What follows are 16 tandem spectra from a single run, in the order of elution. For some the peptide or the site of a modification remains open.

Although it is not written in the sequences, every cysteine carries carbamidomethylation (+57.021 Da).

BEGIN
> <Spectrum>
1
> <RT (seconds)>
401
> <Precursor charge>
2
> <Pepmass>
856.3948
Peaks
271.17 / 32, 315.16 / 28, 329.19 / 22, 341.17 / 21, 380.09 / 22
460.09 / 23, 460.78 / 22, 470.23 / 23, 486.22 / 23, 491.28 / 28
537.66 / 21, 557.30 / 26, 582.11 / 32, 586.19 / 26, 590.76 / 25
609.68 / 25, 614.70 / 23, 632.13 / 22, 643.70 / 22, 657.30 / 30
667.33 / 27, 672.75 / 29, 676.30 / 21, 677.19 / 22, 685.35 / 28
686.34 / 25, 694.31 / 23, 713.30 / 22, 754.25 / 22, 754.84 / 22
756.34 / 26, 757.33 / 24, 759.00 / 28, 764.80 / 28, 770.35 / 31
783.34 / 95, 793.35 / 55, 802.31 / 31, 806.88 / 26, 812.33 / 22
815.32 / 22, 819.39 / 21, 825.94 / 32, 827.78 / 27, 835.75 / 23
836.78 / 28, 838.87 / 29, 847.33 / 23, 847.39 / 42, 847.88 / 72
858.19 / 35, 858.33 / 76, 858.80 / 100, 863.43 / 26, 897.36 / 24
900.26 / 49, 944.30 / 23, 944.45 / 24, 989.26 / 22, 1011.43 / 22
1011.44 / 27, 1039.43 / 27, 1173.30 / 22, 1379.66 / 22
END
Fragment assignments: 470.23: y4, 770.35: y6 +NW, 271.17: b3 +KAA, 685.35: b7, 754.84: b13^2, 783.34: b14^2 +G, 315.16: y3-18, 667.33: b7-18, 847.39: p-18^2, 847.88: p-17^2
Possible identities:
1. KAAGIDEQENWHEGK (probable)
PTMs: none
Elemental formula: C73H110N22O26
Observed mass: 1710.775 Da

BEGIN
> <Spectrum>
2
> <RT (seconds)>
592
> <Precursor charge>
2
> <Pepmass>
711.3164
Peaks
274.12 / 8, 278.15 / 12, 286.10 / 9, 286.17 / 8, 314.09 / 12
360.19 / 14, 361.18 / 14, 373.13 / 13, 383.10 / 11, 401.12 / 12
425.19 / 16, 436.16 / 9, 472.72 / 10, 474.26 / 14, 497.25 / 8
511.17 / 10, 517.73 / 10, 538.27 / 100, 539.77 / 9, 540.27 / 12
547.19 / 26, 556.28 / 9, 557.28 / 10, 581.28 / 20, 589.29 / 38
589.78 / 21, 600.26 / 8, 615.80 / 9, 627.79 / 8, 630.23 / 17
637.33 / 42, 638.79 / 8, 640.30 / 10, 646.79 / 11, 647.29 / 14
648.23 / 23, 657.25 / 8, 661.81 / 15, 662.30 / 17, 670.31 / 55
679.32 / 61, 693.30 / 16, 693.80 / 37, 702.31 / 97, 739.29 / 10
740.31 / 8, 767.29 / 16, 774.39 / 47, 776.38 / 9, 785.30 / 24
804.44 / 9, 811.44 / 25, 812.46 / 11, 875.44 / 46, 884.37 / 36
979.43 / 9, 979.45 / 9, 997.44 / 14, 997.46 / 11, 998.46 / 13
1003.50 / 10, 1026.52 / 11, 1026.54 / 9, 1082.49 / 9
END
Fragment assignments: 278.15: y2 +MK, 425.19: y3 +M[+15.9949], 538.27: y4 +L, 637.33: y5 +V, 774.39: y6 +H, 875.44: y7 +T, 1003.50: y8 +Q, 589.29: y10^2 +SS, 646.79: y11^2 +D, 547.19: b5, 648.23: b6 +T, 785.30: b7 +H, 884.37: b8 +V, 997.46: b9 +L, 361.18: y3-64, 811.44: y7-64, 1026.52: y9-64, 557.28: y10-64^2, 314.09: b3-18, 401.12: b4-18, 630.23: b6-18, 767.29: b7-18, 979.45: b9-18, 679.32: p-64^2, 702.31: p-18^2, 497.25: HVLM[+15.9949] internal, 647.29: y11^2 isotope, 998.46: b9 isotope
Possible identities:
1. EDSSQTHVLM[+15.9949]MK (probable)
2. EDSSQTHVLMM[+15.9949]K (unlikely)
PTMs: oxidation on M10
Elemental formula: C57H96N16O22S2
Observed mass: 1420.618 Da

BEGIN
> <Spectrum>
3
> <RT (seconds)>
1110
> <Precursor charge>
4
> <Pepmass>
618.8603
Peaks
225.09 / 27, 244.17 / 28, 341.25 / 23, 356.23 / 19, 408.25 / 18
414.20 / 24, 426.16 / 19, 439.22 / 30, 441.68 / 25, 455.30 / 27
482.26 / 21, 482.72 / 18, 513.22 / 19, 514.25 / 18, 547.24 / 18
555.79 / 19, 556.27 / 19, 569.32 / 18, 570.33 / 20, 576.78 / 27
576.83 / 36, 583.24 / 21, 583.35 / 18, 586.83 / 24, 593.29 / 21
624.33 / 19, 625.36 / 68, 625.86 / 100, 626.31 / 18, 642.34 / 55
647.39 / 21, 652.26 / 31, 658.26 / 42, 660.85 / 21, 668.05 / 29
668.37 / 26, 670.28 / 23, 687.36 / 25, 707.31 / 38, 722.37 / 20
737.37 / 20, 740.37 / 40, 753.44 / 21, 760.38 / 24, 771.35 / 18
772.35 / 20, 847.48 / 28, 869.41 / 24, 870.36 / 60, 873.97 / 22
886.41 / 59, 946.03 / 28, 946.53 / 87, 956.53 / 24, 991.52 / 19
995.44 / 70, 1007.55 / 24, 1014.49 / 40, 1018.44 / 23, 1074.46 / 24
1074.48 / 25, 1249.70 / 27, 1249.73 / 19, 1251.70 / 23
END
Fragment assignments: 647.39: y5, 956.53: y8 +AHT, 576.83: y10^2 +PV, 1249.73: y11 +P, 625.36: y11^2, 946.03: y17^2, 625.86: y11^2 isotope
Possible identities:
1. IQIVKPTVDTKPPVAHTHHILK (possible)
Observed mass: 2471.412 Da

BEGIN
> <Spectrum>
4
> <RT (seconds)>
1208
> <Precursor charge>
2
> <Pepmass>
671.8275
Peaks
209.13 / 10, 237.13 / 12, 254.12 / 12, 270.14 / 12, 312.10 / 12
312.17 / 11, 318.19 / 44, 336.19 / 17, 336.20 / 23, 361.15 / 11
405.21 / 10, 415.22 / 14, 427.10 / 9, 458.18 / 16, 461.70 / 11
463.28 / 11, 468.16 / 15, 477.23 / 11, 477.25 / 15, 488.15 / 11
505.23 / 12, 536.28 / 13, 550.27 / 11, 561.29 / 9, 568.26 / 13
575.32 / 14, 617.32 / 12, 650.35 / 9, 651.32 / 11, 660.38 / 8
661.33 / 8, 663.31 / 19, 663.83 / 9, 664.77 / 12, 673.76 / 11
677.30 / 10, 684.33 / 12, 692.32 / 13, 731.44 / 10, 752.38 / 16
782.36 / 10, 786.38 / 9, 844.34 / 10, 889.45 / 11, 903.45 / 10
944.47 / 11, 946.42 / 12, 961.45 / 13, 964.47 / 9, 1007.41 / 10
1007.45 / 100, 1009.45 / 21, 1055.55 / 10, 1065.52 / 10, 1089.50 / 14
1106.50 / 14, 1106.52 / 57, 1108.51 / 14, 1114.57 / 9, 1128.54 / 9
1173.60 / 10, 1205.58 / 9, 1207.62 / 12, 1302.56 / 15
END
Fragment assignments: 561.29: y5, 692.32: y6 +M, 1007.45: y9 +PSM, 1106.52: y10 +V, 1205.58: y11 +V, 237.13: b2 +HV, 336.20: b3 +V, 651.32: b6 +PSM, 782.36: b7 +M, 415.22: y4-17, 1089.50: y10-17, 318.19: b3-18, 663.31: p-17^2
Possible identities:
1. HVVPSMMEVSAR (probable)
PTMs: none
Elemental formula: C56H95N17O17S2
Observed mass: 1341.640 Da

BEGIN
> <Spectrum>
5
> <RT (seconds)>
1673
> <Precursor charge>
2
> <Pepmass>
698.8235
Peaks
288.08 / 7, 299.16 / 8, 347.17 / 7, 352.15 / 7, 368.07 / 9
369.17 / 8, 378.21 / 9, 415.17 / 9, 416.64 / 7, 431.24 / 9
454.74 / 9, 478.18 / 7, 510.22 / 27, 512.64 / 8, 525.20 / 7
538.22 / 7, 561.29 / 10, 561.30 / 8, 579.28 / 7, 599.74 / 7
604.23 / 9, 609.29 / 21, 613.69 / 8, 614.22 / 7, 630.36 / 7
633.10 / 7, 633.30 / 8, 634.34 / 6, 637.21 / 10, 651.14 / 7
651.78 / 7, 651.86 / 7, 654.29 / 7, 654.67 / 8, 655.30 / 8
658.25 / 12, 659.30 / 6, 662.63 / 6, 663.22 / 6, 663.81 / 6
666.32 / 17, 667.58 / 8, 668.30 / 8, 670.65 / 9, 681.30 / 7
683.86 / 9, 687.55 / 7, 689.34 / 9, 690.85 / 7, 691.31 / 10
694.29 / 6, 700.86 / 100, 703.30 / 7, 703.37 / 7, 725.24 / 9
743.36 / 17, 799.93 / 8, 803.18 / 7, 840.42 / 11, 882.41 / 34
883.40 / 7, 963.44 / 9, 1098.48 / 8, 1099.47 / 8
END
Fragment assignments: 347.17: y3 +DGR, 510.22: y4 +Y, 609.29: y5 +V, 882.41: y7 +CL, 1098.48: y9 +DT, 658.25: b6-17
Possible identities:
1. ALNDTCLVYDGR (probable)
PTMs: only the fixed ones
Elemental formula: C58H93N17O21S
Observed mass: 1395.632 Da

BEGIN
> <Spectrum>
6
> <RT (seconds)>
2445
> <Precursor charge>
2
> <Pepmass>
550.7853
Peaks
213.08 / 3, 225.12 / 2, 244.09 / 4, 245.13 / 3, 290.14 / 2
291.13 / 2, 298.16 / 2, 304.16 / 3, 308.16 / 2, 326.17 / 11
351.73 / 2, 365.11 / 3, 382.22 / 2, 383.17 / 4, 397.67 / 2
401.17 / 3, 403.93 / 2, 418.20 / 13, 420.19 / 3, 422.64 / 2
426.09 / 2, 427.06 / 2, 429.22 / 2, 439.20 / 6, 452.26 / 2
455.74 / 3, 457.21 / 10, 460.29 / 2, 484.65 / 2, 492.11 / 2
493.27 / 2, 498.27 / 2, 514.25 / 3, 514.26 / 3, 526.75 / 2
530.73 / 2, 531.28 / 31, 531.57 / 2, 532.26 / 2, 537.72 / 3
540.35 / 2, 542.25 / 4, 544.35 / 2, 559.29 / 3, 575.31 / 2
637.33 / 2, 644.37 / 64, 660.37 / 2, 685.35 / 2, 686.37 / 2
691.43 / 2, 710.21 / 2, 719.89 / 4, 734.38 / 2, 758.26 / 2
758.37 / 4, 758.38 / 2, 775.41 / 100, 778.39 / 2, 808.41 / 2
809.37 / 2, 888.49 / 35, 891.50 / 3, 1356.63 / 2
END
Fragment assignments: 290.14: y2 +DR, 418.20: y3 +Q, 531.28: y4 +L, 644.37: y5 +I, 775.41: y6 +M, 888.49: y7 +I, 493.27: y8^2 +P, 213.08: b2 +DP, 326.17: b3 +I, 457.21: b4 +M, 401.17: y3-17, 514.26: y4-17, 758.38: y6-17, 308.16: b3-18, 439.20: b4-18, 244.09: QD internal, 245.13: IM internal
Possible identities:
1. DPIMILQDR (confident)
PTMs: none
Elemental formula: C47H81N13O15S
Observed mass: 1099.556 Da

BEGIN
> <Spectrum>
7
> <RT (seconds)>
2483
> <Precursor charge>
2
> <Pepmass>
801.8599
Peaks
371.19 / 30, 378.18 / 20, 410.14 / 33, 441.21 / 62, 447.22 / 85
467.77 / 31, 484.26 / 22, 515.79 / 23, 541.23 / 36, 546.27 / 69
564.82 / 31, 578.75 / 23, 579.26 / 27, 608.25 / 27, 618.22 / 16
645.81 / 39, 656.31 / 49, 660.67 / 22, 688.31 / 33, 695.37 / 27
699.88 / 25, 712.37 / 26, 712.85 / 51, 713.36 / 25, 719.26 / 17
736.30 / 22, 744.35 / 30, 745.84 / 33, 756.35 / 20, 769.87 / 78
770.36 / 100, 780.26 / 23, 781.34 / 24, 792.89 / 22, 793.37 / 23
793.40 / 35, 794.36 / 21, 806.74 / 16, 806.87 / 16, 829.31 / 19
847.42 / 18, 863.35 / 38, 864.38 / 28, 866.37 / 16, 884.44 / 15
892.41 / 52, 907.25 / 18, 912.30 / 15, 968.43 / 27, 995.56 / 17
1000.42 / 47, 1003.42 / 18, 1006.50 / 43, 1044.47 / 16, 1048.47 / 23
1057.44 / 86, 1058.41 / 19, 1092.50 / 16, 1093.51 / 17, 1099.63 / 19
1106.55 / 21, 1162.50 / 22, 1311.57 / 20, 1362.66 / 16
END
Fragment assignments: 441.21: y3 +FM[+15.9949]K, 863.35: y7, 1000.42: y8 +H, 1057.44: y9 +G, 578.75: y10^2 +V, 744.35: y13^2 +LFA, 447.22: b4, 1162.50: b11, 1092.50: y10-64, 769.87: p-64^2, 793.37: p-17^2, 410.14: DFM[+15.9949] internal, 1093.51: y10-64 isotope
Possible identities:
1. DLFAVGHGSYDFM[+15.9949]K (probable)
PTMs: oxidation on M13
Elemental formula: C73H103N17O22S
Observed mass: 1601.705 Da

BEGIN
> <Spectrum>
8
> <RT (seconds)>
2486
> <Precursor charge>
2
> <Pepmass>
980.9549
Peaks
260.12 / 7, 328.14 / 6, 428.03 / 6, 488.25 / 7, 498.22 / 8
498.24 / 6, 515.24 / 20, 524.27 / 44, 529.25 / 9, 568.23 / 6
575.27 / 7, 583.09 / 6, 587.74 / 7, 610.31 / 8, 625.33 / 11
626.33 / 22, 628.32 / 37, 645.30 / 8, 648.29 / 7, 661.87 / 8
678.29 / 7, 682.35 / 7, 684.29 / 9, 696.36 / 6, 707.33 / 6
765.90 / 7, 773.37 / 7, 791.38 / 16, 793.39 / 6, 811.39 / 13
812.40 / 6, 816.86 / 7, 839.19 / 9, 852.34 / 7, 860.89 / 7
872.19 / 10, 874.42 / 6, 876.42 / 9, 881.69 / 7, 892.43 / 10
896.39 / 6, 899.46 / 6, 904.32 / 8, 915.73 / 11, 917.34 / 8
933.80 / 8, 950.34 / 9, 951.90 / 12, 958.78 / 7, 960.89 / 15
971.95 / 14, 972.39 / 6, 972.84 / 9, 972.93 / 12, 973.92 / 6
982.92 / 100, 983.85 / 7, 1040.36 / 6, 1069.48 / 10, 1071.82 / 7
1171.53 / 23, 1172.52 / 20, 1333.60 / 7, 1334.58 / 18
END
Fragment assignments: 524.27: y4, 625.33: y5 +T, 696.36: y6 +A, 811.39: y7 +D, 1069.48: y9 +EE, 1333.60: y11 +YT, 816.86: y14^2 +AEV, 529.25: b6, 628.32: b7 +V, 791.38: b8 +Y, 892.43: b9 +T, 610.31: b7-18, 773.37: b8-18, 874.42: b9-18, 971.95: p-18^2
Possible identities:
1. GAISAEVYTEEDATSYVR (probable)
PTMs: none
Elemental formula: C84H129N21O33
Observed mass: 1959.895 Da

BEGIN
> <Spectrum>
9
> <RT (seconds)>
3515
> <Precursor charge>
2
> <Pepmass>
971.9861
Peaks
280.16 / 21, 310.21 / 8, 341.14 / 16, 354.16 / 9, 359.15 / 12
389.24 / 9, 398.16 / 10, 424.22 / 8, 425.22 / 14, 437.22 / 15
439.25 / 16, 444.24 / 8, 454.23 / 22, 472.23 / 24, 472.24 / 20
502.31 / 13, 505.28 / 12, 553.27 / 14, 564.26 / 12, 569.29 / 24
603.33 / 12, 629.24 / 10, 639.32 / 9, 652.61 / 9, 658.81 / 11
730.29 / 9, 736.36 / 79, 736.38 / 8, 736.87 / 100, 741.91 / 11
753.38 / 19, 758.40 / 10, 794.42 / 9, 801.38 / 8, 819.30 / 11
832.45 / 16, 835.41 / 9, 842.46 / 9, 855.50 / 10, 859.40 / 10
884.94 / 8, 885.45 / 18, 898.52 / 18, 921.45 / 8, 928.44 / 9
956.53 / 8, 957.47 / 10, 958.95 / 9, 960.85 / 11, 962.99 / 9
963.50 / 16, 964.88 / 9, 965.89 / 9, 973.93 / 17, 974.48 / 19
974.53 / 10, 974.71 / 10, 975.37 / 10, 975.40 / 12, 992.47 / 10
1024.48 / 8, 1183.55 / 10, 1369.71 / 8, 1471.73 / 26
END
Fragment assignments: 639.32: y11^2, 1471.73: y13 +PP, 736.38: y13^2, 359.15: b4, 472.24: b5 +L, 569.29: b6 +P, 341.14: b4-18, 454.23: b5-18, 444.24: a5, 962.99: p-18^2
Possible identities:
1. SSPSLPPTSPCPALAFWK (possible)
Observed mass: 1941.958 Da

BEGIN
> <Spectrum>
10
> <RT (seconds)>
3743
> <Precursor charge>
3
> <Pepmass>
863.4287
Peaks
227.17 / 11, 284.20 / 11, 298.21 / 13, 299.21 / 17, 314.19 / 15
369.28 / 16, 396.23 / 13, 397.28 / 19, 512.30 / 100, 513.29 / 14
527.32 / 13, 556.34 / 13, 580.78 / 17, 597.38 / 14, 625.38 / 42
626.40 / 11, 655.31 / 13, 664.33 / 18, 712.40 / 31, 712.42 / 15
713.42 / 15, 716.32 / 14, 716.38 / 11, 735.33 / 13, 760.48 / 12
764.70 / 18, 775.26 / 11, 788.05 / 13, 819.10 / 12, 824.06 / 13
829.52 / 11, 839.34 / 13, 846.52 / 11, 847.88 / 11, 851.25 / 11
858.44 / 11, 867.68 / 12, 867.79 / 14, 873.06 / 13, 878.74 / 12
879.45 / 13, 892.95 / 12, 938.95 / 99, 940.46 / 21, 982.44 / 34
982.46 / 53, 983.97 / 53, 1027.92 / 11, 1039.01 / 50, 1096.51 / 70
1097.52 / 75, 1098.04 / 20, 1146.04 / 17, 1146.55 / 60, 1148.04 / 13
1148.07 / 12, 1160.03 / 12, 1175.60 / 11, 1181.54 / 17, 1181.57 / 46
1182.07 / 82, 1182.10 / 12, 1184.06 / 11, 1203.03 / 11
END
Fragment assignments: 938.95: y18^2, 982.46: y19^2 +S, 1039.01: y20^2 +I, 1096.51: y21^2 +D, 1146.04: y22^2 +V, 1181.57: y23^2 +A, 788.05: y23^3, 227.17: b2 +LI, 298.21: b3 +A, 397.28: b4 +V, 512.30: b5 +D, 625.38: b6 +I, 712.42: b7 +S, 369.28: a4, 284.20: IAV internal, 1182.07: y23^2 isotope
Possible identities:
1. LIAVDISPVEGTGSSHFPAYVAAMR (probable)
PTMs: none
Elemental formula: C116H182N30O35S
Observed mass: 2587.264 Da

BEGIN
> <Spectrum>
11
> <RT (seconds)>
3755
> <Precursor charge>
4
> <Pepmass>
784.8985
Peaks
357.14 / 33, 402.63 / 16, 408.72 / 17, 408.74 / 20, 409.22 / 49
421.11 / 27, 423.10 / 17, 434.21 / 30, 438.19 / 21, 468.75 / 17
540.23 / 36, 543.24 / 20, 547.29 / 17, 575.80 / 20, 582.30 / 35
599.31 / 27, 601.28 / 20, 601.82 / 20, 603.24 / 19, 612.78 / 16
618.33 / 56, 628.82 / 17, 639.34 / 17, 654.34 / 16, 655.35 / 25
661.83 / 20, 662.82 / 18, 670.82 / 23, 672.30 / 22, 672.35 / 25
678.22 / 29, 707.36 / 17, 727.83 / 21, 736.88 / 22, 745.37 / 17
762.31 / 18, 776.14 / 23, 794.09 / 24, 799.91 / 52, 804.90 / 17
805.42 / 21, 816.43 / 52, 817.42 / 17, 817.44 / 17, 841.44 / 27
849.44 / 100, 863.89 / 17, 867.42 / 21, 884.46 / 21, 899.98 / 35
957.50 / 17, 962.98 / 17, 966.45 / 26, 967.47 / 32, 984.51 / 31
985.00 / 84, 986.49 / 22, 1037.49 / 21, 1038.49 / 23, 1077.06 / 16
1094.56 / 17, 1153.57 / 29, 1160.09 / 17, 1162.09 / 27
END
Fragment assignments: 434.21: y4, 618.33: y6 +AI, 816.43: y8 +PT, 408.72: y8^2, 799.91: y15^2, 849.44: y16^2 +V, 985.00: y19^2 +GDV, 1077.06: y21^2 +AI, 670.82: b13^2, 357.14: b4-18, 966.45: b9-18, 1037.49: b10-18, 575.80: b11-18^2, 582.30: PHIYA internal, 1038.49: b10-18 isotope
Possible identities:
1. EGTSVPHIYAIGDVVEGRPELTPTAIMAGR (probable)
PTMs: none
Elemental formula: C137H222N38O44S
Observed mass: 3135.565 Da

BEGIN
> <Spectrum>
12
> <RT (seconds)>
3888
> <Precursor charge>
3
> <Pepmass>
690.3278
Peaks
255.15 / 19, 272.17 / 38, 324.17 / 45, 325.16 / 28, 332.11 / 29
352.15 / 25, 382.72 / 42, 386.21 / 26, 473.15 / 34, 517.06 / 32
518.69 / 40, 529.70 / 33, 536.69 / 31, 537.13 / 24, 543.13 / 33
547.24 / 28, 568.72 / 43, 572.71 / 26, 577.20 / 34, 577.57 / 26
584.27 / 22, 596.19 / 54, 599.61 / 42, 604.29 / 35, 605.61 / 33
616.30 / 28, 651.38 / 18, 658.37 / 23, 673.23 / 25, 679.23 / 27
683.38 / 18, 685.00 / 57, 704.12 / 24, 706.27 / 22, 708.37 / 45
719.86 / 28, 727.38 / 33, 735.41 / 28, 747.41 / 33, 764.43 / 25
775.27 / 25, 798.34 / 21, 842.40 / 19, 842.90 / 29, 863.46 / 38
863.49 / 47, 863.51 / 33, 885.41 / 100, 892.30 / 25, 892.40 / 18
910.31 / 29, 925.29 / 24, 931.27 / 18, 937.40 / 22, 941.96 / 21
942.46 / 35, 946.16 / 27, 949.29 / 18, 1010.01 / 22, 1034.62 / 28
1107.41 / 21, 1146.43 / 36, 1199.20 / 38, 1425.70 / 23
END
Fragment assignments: 764.43: y6, 382.72: y6^2, 863.51: y7 +V, 719.86: y12^2, 885.41: y15^2 +SDE, 941.96: y16^2 +L, 1107.41: b9, 747.41: y6-17, 272.17: a2, 942.46: y16^2 isotope
Possible identities:
1. WLSDECMNAVVNFLSRK (probable)
PTMs: only the fixed ones
Elemental formula: C90H141N25O27S2
Observed mass: 2067.962 Da

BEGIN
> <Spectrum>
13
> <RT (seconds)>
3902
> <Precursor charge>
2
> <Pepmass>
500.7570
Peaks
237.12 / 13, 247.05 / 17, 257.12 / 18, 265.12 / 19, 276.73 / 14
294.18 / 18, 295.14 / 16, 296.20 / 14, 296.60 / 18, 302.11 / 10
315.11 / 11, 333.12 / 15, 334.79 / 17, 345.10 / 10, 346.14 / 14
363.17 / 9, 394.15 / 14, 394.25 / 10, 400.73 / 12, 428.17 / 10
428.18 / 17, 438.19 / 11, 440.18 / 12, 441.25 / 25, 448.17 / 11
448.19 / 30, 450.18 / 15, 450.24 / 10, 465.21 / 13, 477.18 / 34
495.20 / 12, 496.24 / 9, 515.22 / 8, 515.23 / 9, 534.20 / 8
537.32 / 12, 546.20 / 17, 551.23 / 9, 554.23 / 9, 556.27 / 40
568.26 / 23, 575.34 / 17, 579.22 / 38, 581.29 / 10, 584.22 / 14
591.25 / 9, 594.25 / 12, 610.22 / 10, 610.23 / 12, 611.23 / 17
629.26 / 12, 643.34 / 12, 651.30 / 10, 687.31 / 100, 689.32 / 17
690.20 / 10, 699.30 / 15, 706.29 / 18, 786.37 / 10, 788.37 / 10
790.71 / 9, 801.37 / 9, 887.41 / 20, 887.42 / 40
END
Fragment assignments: 294.18: y2 +FK, 441.25: y3 +F, 556.27: y4 +D, 687.31: y5 +M, 786.37: y6 +V, 887.42: y7 +T, 689.32: b6-18, 346.14: VMD internal
Possible identities:
1. ITVMDFFK (confident)
PTMs: none
Elemental formula: C48H73N9O12S
Observed mass: 999.499 Da

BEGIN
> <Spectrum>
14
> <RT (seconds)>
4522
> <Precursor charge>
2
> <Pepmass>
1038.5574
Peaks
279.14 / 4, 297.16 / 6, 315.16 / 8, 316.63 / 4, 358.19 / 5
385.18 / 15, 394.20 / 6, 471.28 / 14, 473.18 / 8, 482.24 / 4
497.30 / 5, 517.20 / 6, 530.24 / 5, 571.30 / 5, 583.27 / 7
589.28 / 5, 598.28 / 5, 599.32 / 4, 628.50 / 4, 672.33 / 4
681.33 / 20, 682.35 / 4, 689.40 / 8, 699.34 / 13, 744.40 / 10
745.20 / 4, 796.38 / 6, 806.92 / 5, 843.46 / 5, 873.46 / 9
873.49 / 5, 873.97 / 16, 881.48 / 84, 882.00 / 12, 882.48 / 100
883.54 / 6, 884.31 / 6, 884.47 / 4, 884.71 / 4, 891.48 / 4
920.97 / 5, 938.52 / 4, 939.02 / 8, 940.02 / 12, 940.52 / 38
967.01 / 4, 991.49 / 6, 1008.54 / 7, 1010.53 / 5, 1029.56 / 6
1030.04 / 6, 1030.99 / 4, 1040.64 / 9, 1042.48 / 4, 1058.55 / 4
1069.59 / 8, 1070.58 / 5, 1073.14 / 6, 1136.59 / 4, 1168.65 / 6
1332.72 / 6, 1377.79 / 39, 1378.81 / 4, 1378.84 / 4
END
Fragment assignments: 471.28: y4, 744.40: y6 +CL, 843.46: y7 +V, 940.52: y8 +P, 1377.79: y12, 689.40: y12^2, 881.48: y15^2 +PWT, 315.16: b3 +NSI, 598.28: b5 +PW, 699.34: b6 +T, 796.38: b7 +P, 1008.54: b9 +LV, 1136.59: b10 +Q, 1332.72: b12 +PV, 394.20: b4-18, 681.33: b6-18, 891.48: b8-18, 1029.56: p-18^2, 1030.04: p-17^2, 385.18: PWT internal
Possible identities:
1. NSIPWTPLVQPVCLPNIK (probable)
PTMs: only the fixed ones
Elemental formula: C96H154N24O25S
Observed mass: 2075.100 Da

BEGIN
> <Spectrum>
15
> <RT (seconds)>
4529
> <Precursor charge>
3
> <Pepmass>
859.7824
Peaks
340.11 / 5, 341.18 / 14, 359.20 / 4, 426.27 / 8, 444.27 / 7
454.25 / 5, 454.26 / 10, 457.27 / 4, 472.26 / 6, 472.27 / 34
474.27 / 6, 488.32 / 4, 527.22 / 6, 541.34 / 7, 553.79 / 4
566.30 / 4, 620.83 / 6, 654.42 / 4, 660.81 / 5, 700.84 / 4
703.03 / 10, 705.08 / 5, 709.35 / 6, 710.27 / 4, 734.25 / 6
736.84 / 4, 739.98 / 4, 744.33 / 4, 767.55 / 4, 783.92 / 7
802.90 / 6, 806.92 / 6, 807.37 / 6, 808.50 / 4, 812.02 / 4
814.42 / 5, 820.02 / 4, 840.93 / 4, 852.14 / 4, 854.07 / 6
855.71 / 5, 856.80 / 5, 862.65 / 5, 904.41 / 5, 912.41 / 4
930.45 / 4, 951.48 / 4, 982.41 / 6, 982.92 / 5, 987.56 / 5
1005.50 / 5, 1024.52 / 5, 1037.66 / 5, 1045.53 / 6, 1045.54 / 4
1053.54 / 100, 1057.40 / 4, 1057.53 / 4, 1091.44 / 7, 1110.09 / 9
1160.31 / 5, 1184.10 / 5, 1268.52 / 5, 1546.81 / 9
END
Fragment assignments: 541.34: y5, 654.42: y6 +L, 840.93: y15^2, 1053.54: y19^2, 1110.09: y20^2 +L, 472.27: b5, 341.18: b4-18, 454.26: b5-18
Possible identities:
1. TGSLLPQLSDITHYQPGDLGLVPR (possible)
Observed mass: 2576.325 Da

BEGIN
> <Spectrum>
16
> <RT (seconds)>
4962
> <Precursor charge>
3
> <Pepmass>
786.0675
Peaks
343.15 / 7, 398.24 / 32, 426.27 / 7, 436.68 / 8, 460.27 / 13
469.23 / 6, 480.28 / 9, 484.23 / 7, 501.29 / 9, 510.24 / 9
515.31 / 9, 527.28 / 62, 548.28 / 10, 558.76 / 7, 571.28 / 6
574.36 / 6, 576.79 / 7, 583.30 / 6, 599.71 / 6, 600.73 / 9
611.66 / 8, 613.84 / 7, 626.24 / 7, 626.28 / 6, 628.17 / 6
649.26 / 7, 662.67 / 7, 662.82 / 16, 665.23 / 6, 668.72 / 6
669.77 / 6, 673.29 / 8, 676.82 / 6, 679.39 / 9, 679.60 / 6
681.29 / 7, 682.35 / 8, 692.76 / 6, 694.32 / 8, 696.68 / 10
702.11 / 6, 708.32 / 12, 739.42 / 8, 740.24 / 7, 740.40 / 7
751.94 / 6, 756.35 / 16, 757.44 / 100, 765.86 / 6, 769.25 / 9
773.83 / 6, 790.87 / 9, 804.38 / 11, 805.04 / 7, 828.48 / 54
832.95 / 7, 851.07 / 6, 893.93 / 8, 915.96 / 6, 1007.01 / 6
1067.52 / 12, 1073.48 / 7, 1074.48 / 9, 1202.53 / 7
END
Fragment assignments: 460.27: y4, 757.44: y7 +PSI, 828.48: y8 +A, 398.24: b4, 527.28: b5 +E, 1067.52: b11, 739.42: y7-18, 740.40: y7-17, 510.24: b5-17
Possible identities:
1. ALNVEPDGTGLTCSLAPSIISQL (probable)
PTMs: only the fixed ones
Elemental formula: C101H170N26O36S
Observed mass: 2355.181 Da

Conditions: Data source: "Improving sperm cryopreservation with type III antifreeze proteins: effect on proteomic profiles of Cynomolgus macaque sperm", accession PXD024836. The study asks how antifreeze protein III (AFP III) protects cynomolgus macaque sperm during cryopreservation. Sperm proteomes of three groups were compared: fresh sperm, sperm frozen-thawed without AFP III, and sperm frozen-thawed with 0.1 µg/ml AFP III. Sample conditions: organism: Macaca fascicularis; material: sperm. Enzyme: trypsin. The instrument was timsTOF Pro.